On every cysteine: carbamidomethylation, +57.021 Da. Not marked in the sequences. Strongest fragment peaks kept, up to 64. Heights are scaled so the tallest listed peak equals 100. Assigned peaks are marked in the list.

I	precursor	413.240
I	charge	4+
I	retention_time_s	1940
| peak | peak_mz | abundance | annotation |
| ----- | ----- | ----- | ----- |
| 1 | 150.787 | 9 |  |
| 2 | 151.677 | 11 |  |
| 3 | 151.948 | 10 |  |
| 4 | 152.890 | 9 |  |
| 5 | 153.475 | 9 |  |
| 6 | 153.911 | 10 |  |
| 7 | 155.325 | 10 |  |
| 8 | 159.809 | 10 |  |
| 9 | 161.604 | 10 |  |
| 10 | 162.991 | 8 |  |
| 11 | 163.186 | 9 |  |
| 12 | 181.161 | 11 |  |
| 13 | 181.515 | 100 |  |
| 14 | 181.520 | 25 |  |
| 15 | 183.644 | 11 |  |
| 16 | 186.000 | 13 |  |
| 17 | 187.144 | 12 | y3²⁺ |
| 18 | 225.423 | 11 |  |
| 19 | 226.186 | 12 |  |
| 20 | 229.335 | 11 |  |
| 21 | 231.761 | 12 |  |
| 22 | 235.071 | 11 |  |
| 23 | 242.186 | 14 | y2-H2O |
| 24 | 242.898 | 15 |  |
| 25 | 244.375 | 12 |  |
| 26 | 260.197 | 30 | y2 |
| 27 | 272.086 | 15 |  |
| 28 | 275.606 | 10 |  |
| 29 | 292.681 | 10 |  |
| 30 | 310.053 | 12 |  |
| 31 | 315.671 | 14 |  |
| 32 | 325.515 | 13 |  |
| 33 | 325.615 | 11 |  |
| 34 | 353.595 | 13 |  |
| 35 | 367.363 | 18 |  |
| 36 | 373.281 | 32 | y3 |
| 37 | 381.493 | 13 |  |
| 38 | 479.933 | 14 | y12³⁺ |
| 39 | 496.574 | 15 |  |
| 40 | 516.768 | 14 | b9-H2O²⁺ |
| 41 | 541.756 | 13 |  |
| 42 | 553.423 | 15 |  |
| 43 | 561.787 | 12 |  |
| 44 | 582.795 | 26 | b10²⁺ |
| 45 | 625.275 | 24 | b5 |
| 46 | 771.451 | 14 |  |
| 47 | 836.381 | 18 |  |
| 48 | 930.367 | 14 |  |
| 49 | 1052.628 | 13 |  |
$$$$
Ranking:
- LVHCDLKPSNILLK [high]
Modifications: only the fixed ones | Observed mass: 1648.931 Da | Residues whose order the peaks leave open: L1-V2, H3-D5, L6-N10, L13-K14

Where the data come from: Organism of origin: Chlamydomonas reinhardtii. The study determines the structure of retrograde intraflagellar transport trains in Chlamydomonas cilia using cryo-electron tomography and in situ cross-linking mass spectrometry. Cilia from a temperature-sensitive dynein-2 mutant, shifted to the restrictive temperature to enrich retrograde trains, were cross-linked with DSSO during deciliation. Size-exclusion fractions of the digest were analysed by LC-MS in two independent preparations. Conditions of this sample: strain: CC-4422 (dhc1b-3, mt+); genotype: dhc1b-3 temperature-sensitive dynein-2 heavy chain mutant; material: cilia; treatment: 34 °C for 10 hours, in situ DSSO cross-linking; medium: Tris-acetate-phosphate (TAP); extract: DSSO cross-linked peptides, size exclusion chromatography fraction; fraction: SEC C4. Proteolytic enzyme: trypsin. Spectrometer: Orbitrap Eclipse.